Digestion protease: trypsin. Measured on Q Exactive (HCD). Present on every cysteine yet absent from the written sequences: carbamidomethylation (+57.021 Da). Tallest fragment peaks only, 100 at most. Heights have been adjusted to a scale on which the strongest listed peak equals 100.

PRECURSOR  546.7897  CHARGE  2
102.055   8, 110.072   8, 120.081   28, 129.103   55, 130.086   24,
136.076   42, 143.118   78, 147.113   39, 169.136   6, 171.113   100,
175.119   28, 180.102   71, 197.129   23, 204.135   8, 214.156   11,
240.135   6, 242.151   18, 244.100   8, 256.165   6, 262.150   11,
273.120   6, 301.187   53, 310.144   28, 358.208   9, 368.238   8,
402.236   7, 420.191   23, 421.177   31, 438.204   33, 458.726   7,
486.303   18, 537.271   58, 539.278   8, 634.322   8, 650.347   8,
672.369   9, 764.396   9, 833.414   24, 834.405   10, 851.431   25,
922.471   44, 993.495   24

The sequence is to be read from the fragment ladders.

The precursor at m/z 546.7897 with charge 2+ has a neutral mass of 1091.565 Da.

y ladder from the C-terminus, baseline water + proton = 19.018:
y1 147.113: +128.095 = K
y2 310.144: +163.031 = M(+31.99)
y3 438.204: +128.060 = Q
y4 537.271: +99.067 = V
y6 764.396: +227.125 = a gap that fits A + R, or L/I + N, or Q + V (order open)
y7 851.431: +87.035 = S
y8 922.471: +71.040 = A
y9 993.495: +71.024 = A
Interval from the last y ion to the full peptide (MH+): 99.08 = V

b ladder as read from the N-terminus, with a proton (1.007) as the base:
b2 171.113: +170.106 = a gap that fits A + V, or G + L/I (order open)
b3 242.151: +71.038 = A

Result: VAAS<gap 227.125>VQM(diox)K, incomplete where a mass is shown.

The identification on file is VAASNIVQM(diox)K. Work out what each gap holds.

The gap of 227.125 is NI, calculated 227.127.
Its calculated mass is 1091.564 Da, and the precursor gives 1091.565.

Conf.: 90%
Peaks accounted for:
b2: 171.11
a2: 143.12
y4: 537.27
y1-H2O: 129.10
y8: 922.47
y1: 147.11
y3: 438.20
y3-NH3: 421.18
y2: 310.14
y7: 851.43
y1-NH3: 130.09
y9: 993.50
y7-H2O: 833.41
y3-H2O: 420.19
b3: 242.15
a3: 214.16
y7-NH3: 834.41
y6: 764.40
b6-NH3: 539.28
internal ASN: 273.12